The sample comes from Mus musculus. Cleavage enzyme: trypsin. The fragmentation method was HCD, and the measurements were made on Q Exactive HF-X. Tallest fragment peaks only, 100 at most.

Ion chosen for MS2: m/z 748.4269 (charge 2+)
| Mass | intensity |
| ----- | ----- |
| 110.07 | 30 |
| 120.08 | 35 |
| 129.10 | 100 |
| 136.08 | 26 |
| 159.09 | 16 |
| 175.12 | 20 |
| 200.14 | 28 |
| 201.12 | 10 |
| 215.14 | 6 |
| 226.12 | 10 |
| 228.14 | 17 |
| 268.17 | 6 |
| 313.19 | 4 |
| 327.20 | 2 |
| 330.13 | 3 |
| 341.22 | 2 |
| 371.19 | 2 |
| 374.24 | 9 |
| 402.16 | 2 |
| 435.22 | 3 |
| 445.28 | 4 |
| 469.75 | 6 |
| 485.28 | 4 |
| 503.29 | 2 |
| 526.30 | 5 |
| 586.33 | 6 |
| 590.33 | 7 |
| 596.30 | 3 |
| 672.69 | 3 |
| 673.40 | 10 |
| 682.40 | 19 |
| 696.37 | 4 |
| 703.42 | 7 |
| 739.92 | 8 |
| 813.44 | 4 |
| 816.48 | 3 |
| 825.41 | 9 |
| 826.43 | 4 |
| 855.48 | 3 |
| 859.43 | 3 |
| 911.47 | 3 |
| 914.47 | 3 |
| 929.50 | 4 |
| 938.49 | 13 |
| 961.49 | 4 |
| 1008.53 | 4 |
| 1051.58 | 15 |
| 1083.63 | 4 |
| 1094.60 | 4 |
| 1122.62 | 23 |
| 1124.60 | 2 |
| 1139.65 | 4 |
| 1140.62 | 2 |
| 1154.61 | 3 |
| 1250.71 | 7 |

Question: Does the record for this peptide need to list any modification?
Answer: No, none.

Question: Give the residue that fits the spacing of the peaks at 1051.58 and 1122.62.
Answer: The gap amounts to 71.04; the matching residue is alanine (A) at residue mass 71.04.

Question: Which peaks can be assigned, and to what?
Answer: y3 at 374.24, y4 at 445.28, y10^2+ at 586.33, b6 at 696.37, b7 at 825.41, b8 at 938.49, b8^2+ at 469.75, b9 at 1051.58, b9^2+ at 526.30, b10 at 1122.62, b11 at 1250.71, b12^2+ at 682.40, y2-H2O at 228.14, b12-H2O^2+ at 673.40, precursor-NH3^2+ at 739.92

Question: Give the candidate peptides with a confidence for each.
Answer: ARPELEELLAKLN [confident]